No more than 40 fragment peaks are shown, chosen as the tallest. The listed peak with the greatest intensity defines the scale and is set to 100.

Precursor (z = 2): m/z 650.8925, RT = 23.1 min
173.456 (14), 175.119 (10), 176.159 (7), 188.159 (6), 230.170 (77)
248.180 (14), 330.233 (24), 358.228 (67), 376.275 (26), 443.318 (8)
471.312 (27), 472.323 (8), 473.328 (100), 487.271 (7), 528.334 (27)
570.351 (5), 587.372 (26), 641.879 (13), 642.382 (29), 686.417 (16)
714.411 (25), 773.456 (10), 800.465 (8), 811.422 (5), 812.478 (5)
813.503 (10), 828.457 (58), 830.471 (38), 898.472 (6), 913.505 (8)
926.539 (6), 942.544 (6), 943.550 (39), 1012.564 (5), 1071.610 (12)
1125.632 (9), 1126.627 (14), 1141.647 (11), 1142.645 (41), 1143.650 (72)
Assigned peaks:
m/z 376.275: y1 +K[TMT6plex]
m/z 473.328: y2 +P
m/z 587.372: y3 +N
m/z 773.456: y4 +W
m/z 830.471: y5 +G
m/z 943.550: y6 +L
m/z 358.228: b1 +[TMT6plex]-Q
m/z 471.312: b2 +L
m/z 528.334: b3 +G
m/z 714.411: b4 +W
m/z 828.457: b5 +N
m/z 811.422: b5-NH3
m/z 330.233: a1
m/z 443.318: a2
m/z 686.417: a4
m/z 800.465: a5
m/z 642.382: parent-NH3(2+)
m/z 230.170: whole tag
Best hit: [TMT6plex]-QLGWNPK[TMT6plex] (confidence 99%)
Modified residues: a TMT 6/10/11-plex tag on the N-terminus and a TMT 6/10/11-plex tag on K7
Matched intensity: 68%
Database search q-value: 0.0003

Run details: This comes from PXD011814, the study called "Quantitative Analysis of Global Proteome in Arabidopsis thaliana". Sample source (organism): Arabidopsis thaliana. The sample: material: seedling. The digestion used trypsin. Setup: Q Exactive, HCD.